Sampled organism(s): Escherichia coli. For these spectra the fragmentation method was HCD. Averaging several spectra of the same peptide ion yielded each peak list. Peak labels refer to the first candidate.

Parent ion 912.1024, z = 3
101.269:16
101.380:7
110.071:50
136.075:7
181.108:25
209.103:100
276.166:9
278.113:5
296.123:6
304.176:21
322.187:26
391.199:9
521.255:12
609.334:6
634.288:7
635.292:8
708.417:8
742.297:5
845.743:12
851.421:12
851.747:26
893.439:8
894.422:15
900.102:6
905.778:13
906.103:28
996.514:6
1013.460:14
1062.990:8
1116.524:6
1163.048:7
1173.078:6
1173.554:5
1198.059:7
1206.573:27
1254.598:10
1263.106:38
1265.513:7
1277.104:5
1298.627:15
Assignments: immonium H (110.07), immonium Y (136.08), a2 (181.11), b2 (209.10), y2-H2O (278.11), y2 (296.12), b3-H2O (304.18), b3 (322.19), b6 (609.33), y8 (742.30), precursor-H2O(3+) (906.10), y24-H2O(2+) (1198.06), y25-H2O(2+) (1254.60), b26(2+) (1277.10)
ID: HAISTVVPSRPVSHHSNN[Deamidated]AGGGTSSNY
P(correct): 40%
Competing matches: HAISTVVPSRPVSHHSN[Deamidated]NAGGGTSSNY, 40%; HAISTVVPSRPVSHHSNNAGGGTSSN[Deamidated]Y, 5%
Localization is not certain.
Protein: RNA-binding protein Hfq (hfq, P0A6X3); Residues: 57-83